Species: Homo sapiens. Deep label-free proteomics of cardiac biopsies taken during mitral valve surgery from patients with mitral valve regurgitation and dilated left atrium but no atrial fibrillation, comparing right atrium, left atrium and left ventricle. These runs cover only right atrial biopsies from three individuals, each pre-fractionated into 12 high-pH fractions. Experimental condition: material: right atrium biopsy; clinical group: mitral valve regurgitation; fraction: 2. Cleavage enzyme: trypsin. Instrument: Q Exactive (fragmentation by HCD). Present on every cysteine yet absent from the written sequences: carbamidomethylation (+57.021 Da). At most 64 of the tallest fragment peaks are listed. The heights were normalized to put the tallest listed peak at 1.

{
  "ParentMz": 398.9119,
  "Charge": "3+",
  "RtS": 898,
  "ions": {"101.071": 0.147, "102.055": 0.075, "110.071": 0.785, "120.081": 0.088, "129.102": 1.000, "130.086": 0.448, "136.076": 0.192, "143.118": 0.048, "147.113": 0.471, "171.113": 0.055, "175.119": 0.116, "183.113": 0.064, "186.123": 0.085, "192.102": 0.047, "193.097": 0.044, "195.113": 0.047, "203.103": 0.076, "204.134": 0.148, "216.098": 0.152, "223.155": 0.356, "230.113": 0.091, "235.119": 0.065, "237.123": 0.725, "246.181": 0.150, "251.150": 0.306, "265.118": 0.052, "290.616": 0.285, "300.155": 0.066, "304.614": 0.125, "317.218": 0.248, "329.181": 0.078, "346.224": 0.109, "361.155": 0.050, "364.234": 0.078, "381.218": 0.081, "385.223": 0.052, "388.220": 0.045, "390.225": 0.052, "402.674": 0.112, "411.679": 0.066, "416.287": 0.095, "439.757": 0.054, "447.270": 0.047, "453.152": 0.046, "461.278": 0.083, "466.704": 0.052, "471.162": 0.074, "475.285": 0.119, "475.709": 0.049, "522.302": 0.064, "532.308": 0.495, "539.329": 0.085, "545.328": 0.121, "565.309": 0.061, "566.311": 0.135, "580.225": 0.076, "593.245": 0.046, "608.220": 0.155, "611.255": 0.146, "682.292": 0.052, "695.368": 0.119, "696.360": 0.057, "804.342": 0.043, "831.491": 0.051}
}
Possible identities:
* HILTGKEVAVK - 99%
Theoretical neutral mass: 1193.7132 Da
Mass error: +0.6 ppm
Matched intensity: 49%
Cleavages seen: 8 of 10
Taxon: Homo sapiens
Measured neutral mass: 1193.714 Da
Peak assignments:
mz,ion
102.06,immonium E
110.07,immonium H
129.10,y1-H2O
130.09,y1-NH3
147.11,y1
223.16,a2
246.18,y2
251.15,b2
300.16,internal-EVA
317.22,y3
346.22,b3-H2O
364.23,b3
381.22,b7-H2O^2
390.23,b7^2
416.29,y4
439.76,b8^2
447.27,b4-H2O
522.30,b5
545.33,y5
831.49,y8